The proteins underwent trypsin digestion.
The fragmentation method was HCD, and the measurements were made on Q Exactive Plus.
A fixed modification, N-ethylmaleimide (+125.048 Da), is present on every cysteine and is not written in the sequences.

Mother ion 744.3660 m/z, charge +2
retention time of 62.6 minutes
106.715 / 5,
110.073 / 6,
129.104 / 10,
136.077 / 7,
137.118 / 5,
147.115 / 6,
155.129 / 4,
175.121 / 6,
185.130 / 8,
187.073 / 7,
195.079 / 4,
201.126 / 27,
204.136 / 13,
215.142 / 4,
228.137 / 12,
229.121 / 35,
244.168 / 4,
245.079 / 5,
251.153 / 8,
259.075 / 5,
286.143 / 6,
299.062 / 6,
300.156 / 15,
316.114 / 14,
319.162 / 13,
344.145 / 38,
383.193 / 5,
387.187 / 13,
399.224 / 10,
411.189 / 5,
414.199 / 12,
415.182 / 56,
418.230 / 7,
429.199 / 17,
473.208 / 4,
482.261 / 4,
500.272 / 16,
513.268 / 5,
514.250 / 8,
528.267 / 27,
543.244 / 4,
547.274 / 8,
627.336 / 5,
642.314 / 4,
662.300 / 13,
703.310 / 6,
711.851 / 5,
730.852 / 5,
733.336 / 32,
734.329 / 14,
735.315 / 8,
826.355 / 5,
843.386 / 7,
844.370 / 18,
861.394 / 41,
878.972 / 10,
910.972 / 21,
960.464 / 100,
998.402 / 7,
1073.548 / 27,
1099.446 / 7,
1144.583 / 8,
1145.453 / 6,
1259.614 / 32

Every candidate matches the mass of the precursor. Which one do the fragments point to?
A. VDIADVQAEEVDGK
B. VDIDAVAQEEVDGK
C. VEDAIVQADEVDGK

Chosen: C (VEDAIVQADEVDGK).

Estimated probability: 99%
Fragment assignments: 129.104 (y1-H2O), 147.115 (y1), 185.130 (internal AI), 187.073 (internal DA), 201.126 (a2), 204.136 (y2), 228.137 (internal VQ), 229.121 (b2), 245.079 (internal ED), 300.156 (internal DAI), 316.114 (internal EDA), 319.162 (y3), 344.145 (b3), 387.187 (a4), 399.224 (internal DAIV), 414.199 (internal VQAD), 415.182 (b4), 418.230 (y4), 429.199 (internal EDAI), 500.272 (a5), 528.267 (b5), 547.274 (y5), 627.336 (b6), 662.300 (y6), 733.336 (y7), 843.386 (y8-H2O), 844.370 (y8-NH3), 861.394 (y8), 960.464 (y9), 1073.548 (y10), 1144.583 (y11), 1259.614 (y12)